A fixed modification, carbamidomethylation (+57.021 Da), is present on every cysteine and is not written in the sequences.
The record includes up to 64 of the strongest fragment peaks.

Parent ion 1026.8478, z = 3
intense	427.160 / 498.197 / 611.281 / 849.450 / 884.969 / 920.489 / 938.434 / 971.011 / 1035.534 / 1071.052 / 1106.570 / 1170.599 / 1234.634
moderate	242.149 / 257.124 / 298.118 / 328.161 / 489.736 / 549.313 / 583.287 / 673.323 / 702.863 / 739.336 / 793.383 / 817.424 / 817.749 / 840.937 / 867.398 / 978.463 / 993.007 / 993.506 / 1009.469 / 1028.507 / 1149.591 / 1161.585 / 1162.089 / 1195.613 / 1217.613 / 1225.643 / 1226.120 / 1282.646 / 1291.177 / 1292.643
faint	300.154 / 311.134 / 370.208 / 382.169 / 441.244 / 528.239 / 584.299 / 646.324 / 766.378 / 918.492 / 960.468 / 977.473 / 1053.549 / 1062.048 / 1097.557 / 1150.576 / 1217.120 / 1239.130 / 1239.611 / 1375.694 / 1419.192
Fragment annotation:
549.313  y4
793.383  y6 +ED
646.324  y10++
702.863  y11++ +L
849.450  y14++ +PPV
884.969  y15++ +A
920.489  y16++ +A
971.011  y17++ +T
1035.534  y18++ +E
1071.052  y19++ +A
1106.570  y20++ +A
1170.599  y21++ +Q
1234.634  y22++ +Q
1291.177  y23++ +I
298.118  b2 +[Gln->pyro-Glu]-QW
427.160  b3 +E
498.197  b4 +A
611.281  b5 +I
739.336  b6 +Q
867.398  b7 +Q
938.434  b8 +A
1009.469  b9 +A
840.937  y14-NH3++
1062.048  y19-H2O++
1097.557  y20-H2O++
1161.585  y21-H2O++
1162.089  y21-NH3++
1226.120  y22-NH3++
1282.646  y23-NH3++
583.287  a5
242.149  int(IQ)
257.124  int(QQ)
328.161  int(QQA)
370.208  int(IQQ)
441.244  int(AIQQ)
Sequences that fit:
1. [Gln->pyro-Glu]-QWEAIQQAAETAAPPVLLNRDEDFINR (0.99)
Modified residues: cyclisation to pyroglutamate on the N-terminus
Chemical formula: C136H208N38O44
Precursor mass error: +0.3 ppm
Share of listed intensity explained: 85%
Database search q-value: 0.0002
Neutral mass: 3077.522 Da
Residues whose order the peaks leave open: Q1-W2, P14-V16, L18-D21, E22-D23, F24-R27

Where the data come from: Sample conditions: organism: Synechococcus; treatment: uninfected. Proteins were subjected to digestion with trypsin. Fragment spectra were generated by HCD and measured on Q Exactive.